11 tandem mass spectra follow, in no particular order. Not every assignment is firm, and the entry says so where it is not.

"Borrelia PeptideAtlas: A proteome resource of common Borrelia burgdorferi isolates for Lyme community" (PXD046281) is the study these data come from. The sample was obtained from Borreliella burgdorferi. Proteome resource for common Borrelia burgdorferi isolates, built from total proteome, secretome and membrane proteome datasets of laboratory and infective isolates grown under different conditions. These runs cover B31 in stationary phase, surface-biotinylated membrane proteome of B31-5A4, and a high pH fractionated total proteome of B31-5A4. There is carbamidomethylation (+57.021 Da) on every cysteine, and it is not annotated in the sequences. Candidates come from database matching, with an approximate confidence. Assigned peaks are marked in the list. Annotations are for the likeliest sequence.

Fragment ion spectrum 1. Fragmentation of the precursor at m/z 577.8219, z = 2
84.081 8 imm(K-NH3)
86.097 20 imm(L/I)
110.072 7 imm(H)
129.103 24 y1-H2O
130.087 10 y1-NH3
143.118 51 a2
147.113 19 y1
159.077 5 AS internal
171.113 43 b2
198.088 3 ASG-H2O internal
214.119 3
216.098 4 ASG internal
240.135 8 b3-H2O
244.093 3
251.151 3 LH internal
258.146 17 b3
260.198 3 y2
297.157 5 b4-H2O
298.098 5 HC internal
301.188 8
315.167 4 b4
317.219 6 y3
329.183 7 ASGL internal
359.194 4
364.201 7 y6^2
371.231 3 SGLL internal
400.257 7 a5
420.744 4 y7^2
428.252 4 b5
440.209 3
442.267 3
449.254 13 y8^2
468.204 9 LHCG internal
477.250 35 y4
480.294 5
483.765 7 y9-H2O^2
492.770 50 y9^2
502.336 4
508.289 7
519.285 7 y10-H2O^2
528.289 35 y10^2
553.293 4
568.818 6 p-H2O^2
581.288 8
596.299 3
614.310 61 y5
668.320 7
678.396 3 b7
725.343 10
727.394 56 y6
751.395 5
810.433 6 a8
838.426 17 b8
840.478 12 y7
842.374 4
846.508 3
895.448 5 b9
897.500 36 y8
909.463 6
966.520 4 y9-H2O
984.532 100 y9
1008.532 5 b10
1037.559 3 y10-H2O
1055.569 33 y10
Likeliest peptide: VASGLLHCGIK
Confidence: 0.99
Modifications: only the fixed ones
Chemical formula: C50H87N15O14S
Matched intensity: 90%
Neutral mass: 1153.629 Da

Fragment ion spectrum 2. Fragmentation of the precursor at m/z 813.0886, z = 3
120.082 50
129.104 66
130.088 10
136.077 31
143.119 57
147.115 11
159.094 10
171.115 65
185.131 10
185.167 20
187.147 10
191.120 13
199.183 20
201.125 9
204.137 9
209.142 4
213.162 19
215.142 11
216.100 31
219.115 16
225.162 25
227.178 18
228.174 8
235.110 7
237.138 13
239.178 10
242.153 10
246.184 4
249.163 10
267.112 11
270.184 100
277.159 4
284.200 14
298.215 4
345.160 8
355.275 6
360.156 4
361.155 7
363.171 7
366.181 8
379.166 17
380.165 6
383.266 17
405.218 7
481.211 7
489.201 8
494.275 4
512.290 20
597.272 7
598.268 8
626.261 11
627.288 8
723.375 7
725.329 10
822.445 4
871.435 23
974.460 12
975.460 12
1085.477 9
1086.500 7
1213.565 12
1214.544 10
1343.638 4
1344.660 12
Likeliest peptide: none found
Neutral mass: 2436.244 Da

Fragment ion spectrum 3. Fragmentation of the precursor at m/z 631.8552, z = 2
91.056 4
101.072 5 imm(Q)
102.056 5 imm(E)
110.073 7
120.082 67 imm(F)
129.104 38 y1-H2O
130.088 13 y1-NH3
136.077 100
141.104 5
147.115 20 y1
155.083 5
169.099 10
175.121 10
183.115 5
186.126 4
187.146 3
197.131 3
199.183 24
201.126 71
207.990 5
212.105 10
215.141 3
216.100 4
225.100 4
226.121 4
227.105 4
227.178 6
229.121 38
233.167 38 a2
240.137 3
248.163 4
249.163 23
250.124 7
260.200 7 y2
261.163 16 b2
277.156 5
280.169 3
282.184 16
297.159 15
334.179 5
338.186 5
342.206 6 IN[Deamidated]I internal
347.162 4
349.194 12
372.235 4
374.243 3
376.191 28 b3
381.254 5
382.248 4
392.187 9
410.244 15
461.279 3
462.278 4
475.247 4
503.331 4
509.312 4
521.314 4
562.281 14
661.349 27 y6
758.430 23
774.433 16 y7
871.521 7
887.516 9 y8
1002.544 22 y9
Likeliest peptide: FIN[Deamidated]ILEGSQIK
Confidence: 0.99
Modifications: deamidation on N3
Chemical formula: C58H95N13O18
Matched intensity: 37%
Neutral mass: 1261.696 Da

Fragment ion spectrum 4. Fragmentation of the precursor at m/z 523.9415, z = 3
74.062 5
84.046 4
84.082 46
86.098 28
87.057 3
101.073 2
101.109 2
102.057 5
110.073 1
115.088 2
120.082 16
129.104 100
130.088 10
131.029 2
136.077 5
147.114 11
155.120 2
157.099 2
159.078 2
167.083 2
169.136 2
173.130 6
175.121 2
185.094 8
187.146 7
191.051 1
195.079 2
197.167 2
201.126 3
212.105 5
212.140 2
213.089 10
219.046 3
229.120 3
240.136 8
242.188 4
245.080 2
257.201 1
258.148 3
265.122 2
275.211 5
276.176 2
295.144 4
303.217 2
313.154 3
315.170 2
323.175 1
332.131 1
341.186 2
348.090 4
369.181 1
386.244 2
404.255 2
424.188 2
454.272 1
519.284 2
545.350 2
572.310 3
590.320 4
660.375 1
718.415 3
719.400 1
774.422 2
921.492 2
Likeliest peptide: not identified
Neutral mass: 1568.803 Da

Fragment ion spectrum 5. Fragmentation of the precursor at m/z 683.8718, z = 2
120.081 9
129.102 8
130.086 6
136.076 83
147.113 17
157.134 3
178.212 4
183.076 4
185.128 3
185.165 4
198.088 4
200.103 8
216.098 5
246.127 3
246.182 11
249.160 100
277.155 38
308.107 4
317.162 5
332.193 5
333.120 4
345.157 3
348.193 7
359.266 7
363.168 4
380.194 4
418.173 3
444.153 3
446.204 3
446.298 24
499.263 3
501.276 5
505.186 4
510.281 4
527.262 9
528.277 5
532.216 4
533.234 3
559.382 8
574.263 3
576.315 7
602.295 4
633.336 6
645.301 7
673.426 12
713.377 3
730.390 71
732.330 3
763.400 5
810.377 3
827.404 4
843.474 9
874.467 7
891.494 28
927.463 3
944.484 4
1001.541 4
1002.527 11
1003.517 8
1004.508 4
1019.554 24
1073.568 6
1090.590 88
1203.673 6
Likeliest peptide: unidentified
Neutral mass: 1365.729 Da

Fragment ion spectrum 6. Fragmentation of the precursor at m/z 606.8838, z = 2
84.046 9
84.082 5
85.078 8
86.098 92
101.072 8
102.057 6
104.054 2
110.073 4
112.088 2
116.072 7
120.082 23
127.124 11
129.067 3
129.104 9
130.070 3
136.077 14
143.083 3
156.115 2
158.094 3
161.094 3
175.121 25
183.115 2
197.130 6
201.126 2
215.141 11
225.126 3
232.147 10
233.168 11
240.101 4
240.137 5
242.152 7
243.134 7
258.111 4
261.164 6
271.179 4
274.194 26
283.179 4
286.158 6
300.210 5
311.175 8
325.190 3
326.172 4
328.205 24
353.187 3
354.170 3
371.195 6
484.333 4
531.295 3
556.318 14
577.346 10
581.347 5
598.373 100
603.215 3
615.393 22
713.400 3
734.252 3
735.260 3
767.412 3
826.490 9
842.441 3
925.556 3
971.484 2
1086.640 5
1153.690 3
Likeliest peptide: unidentified
Neutral mass: 1211.753 Da

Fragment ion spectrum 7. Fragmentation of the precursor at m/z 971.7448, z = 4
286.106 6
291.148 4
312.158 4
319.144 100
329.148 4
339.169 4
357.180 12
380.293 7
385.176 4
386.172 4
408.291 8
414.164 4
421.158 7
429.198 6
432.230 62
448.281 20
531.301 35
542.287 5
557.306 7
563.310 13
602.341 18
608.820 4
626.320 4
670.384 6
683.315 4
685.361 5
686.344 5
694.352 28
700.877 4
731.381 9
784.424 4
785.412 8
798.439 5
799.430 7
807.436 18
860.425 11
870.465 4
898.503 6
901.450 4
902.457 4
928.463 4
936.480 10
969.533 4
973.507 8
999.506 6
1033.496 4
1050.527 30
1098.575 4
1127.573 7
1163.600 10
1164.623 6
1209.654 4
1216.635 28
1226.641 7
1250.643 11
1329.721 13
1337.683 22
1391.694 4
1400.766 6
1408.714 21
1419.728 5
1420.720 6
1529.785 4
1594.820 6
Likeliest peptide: none found
Neutral mass: 3882.950 Da

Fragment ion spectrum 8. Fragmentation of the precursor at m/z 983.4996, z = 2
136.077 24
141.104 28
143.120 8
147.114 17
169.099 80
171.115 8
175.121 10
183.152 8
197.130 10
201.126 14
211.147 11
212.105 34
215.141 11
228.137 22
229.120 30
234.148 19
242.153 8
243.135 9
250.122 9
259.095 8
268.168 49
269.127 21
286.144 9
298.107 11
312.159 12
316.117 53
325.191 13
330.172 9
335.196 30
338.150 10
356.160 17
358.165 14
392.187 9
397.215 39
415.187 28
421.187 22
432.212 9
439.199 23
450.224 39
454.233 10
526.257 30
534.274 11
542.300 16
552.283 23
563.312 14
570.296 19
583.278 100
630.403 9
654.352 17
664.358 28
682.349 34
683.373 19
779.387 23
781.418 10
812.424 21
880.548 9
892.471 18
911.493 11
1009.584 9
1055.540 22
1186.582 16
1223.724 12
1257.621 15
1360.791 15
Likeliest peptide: unassigned
Neutral mass: 1964.985 Da

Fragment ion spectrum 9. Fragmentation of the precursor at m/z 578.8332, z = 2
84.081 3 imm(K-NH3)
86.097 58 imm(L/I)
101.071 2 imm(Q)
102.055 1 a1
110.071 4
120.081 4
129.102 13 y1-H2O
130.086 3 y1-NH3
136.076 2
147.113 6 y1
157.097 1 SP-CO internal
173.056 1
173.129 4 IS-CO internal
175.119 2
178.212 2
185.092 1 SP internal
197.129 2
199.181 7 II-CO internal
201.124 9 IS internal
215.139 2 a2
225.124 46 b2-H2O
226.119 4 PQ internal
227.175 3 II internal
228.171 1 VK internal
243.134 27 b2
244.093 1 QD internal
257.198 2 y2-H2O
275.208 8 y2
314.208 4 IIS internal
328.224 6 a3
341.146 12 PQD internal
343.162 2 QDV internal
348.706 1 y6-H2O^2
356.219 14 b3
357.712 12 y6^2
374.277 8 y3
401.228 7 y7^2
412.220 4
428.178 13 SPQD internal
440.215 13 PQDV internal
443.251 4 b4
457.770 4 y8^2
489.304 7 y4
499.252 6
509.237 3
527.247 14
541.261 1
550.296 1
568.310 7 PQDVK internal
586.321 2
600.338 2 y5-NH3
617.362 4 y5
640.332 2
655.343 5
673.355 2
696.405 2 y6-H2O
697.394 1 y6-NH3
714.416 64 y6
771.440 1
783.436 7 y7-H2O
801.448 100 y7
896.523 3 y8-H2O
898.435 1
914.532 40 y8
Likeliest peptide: [Acetyl]-SIISPQDVKK
Confidence: 0.99
Modifications: acetylation on the N-terminus
Chemical formula: C51H89N13O17
Matched intensity: 90%
Neutral mass: 1155.652 Da

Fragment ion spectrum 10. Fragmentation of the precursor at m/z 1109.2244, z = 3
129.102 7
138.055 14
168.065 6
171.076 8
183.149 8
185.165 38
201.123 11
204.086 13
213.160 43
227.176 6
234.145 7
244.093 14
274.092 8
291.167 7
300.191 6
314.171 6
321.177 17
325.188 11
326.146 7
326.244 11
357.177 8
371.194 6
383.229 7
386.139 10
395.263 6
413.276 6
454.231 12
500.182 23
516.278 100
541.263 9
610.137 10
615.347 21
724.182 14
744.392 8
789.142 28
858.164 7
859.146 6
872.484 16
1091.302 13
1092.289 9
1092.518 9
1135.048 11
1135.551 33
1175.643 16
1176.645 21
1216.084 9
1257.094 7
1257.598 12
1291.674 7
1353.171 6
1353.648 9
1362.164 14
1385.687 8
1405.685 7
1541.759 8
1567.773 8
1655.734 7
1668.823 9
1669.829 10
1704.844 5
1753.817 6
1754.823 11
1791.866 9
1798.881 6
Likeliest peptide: no confident match
Neutral mass: 3324.651 Da

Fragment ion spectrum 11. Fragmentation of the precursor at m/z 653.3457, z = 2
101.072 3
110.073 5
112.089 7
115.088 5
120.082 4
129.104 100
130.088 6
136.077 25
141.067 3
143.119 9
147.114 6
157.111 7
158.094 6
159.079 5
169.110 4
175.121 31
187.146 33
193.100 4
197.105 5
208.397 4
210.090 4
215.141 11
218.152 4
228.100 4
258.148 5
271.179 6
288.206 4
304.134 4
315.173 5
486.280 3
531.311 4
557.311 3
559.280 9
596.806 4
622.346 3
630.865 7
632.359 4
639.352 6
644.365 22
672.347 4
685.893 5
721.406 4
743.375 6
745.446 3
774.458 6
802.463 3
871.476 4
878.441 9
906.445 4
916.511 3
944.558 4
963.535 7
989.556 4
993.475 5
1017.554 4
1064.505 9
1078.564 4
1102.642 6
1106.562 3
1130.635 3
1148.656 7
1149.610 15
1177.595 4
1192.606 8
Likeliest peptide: unidentified
Neutral mass: 1304.677 Da